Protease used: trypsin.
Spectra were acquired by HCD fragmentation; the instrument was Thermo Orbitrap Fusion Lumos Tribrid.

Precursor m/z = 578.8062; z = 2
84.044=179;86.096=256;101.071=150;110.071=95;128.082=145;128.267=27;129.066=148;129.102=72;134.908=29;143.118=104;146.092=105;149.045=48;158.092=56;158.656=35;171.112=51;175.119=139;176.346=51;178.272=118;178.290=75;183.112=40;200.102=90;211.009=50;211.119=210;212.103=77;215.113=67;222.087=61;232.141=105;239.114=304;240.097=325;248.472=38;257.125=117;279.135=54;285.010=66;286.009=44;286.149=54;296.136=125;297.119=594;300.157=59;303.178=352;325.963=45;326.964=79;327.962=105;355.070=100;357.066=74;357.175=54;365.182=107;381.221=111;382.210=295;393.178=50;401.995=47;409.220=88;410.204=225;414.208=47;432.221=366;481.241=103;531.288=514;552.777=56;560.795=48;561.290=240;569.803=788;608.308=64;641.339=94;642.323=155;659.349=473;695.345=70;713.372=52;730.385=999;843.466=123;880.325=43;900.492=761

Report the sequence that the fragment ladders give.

For the precursor at m/z 578.8062 in charge state 2+, the neutral mass is 1155.598 Da.

With water plus a proton (19.018) as the starting point, the y ladder from the C-terminus reads:
y1 175.119: +156.101 = R
y2 232.141: +57.022 = G
y3 303.178: +71.037 = A
y4 432.221: +129.043 = E
y5 531.288: +99.067 = V
y6 659.349: +128.061 = Q
y7 730.385: +71.036 = A
y8 843.466: +113.081 = L/I
y9 900.492: +57.026 = G
Last y -> MH+ (whole peptide): 256.11 = maybe Q + Q

Result: [gap 256.11]GLAQVEAGR, incomplete where a mass is shown. L is written for L/I.

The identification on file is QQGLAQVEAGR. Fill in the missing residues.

- QQ: calculated 256.117, observed 256.11
Its calculated mass is 1155.600 Da, and the precursor gives 1155.598.

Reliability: firm
Marked peaks:
175.119,y1
232.141,y2
303.178,y3
432.221,y4
531.288,y5
659.349,y6
730.385,y7
843.466,y8
900.492,y9
257.125,b2
158.092,y1-NH3
215.113,y2-NH3
414.208,y4-H2O
641.339,y6-H2O
642.323,y6-NH3
239.114,b2-H2O
240.097,b2-NH3
296.136,b3-H2O
297.119,b3-NH3
409.220,b4-H2O
410.204,b4-NH3
481.241,b5-NH3
101.071,a1
286.149,a3
569.803,precursor-H2O++
129.066,internal-AG
143.118,internal-GL-CO
171.112,internal-GL
200.102,internal-AQ
300.157,internal-VEA
357.175,internal-QVE
84.044,imm E-H2O
86.096,imm L/I